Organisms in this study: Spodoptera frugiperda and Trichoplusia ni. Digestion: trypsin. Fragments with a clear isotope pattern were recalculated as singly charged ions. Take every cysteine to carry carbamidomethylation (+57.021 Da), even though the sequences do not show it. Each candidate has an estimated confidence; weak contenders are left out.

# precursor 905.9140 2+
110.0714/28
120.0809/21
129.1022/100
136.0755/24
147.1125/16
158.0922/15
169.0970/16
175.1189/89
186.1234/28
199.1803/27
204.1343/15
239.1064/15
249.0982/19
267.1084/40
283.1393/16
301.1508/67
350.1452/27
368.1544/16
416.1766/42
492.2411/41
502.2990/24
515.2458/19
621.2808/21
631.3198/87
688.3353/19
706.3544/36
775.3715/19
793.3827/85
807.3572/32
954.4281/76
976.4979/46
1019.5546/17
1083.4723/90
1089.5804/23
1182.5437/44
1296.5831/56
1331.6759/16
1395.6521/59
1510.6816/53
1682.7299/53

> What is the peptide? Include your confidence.
KGN(+0.98)DVNVEFWETSER
Estimated confidence: 98%

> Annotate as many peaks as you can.
120.0809,imm. F
158.0922,y1-NH3
169.0970,b2-NH3
175.1189,y1
186.1234,b2
283.1393,b3-H2O
301.1508,b3
416.1766,b4
492.2411,y4
515.2458,b5
621.2808,y5
807.3572,y6
954.4281,y7
1083.4723,y8
1182.5437,y9
1296.5831,y10
1395.6521,y11
1510.6816,y12
1682.7299,y14

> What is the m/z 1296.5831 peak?
What appears at m/z 1296.5831 is y10, namely the last 10 residues (NVEFWETSER), charge 1+.

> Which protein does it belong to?
Aminomethyltransferase (LOC118278202, A0A9R0F0L7, Spodoptera frugiperda), residues 171 to 185.

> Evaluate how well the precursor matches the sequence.
The m/z should be 905.9158 in theory, so the error is -1.9 ppm.

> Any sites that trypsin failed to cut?
The number of missed sites is 1: after K1.